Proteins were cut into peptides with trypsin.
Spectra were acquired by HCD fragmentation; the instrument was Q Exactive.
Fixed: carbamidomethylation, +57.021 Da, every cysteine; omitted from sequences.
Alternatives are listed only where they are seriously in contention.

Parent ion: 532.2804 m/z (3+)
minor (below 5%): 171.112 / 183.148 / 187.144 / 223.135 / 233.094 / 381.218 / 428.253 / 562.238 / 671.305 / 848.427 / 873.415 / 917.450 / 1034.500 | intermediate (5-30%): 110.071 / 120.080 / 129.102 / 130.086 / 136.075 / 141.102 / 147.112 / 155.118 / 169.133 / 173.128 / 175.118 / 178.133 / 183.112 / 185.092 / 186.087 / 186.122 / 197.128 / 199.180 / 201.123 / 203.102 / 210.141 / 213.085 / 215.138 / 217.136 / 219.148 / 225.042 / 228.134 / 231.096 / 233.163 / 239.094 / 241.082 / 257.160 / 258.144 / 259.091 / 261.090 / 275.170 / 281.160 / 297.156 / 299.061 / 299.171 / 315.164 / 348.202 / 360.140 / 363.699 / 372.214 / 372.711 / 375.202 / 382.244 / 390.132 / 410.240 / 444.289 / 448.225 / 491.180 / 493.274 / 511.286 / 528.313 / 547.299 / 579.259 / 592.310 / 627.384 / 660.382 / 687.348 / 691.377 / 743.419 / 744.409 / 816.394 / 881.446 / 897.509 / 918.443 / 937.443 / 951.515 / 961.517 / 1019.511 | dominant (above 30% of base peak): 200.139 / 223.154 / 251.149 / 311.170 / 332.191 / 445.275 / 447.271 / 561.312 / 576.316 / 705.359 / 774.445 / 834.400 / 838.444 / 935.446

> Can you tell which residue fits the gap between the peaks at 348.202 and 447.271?
Spacing 99.069 -> valine (V), residue mass 99.068.

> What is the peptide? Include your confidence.
HIPVNITEDMIGQK 0.90; HIPVNITDEMIGQK 0.10

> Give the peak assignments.
110.071 -> immonium H; 129.102 -> y1-H2O; 130.086 -> y1-NH3; 147.112 -> y1; 223.154 -> a2; 251.149 -> b2; 257.160 -> y2-H2O; 258.144 -> y2-NH3; 275.170 -> y2; 281.160 -> b5++; 299.171 -> internal IGQ; 311.170 -> internal PVN; 315.164 -> y3-NH3; 332.191 -> y3; 348.202 -> b3; 428.253 -> y4-NH3; 445.275 -> y4; 447.271 -> b4; 561.312 -> b5; 576.316 -> y5; 1019.511 -> b9

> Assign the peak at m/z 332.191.
Peak m/z 332.191 -> y3: the last 3 residues (GQK), charge 1+.

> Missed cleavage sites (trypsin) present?
The peptide contains none.

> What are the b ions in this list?
b2, b3, b4, b5 and b9.